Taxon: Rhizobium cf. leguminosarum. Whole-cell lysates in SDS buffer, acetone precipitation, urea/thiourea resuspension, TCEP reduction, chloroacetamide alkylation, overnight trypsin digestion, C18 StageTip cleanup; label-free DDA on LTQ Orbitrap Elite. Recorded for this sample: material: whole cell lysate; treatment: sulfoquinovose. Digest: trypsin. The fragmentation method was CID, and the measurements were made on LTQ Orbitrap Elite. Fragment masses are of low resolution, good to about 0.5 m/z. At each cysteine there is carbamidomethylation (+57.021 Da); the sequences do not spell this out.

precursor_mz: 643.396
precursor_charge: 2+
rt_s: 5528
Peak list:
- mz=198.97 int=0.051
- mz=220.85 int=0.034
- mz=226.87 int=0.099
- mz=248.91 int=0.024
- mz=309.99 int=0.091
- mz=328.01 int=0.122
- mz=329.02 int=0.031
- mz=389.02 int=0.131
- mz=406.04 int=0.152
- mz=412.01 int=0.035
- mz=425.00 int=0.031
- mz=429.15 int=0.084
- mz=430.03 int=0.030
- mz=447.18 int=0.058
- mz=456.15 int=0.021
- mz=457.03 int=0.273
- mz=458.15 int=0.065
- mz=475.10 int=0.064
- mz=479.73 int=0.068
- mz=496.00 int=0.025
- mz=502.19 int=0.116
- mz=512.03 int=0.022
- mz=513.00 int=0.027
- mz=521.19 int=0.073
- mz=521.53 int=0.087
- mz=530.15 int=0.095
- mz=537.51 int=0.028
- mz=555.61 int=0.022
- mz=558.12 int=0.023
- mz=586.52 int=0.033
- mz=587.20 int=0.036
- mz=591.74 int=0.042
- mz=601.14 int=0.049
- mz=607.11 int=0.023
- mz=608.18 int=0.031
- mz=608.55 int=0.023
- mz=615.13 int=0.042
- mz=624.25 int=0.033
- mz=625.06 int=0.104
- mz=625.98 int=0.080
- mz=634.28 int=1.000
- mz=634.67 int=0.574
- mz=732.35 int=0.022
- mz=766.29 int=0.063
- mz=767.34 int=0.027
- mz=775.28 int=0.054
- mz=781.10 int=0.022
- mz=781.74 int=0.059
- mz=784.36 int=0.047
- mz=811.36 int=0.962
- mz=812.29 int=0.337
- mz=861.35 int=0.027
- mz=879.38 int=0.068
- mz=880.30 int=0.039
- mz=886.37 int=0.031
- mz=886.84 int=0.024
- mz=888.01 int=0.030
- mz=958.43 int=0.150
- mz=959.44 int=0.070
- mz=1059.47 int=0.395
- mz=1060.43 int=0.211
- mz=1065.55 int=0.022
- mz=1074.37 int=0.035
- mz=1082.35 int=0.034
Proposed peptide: LLTFPLVLGQGK (confidence 99%)
Chemical formula: C62H104N14O15
Share of listed intensity explained: 70%
Bond coverage: 6 of 11
Neutral mass: 1284.777 Da
Stretches of unproven order: P5-L6, G9-K12
Interpreted peaks:
  198.97 a2
  226.87 b2
  309.99 b3-18
  328.01 b3
  389.02 y4
  406.04 y8^2
  447.18 a4
  457.03 b4-18
  475.10 b4
  479.73 y9^2
  502.19 y5
  530.15 y10^2
  601.14 y6
  634.28 precursor-18^2
  766.29 b7-18
  767.34 b7-18 M+1
  784.36 b7
  811.36 y8
  812.29 y8 M+1
  879.38 b8-18
  880.30 b8-18 M+1
  958.43 y9
  959.44 y9 M+1
  1059.47 y10
  1060.43 y10 M+1
  1065.55 b10-17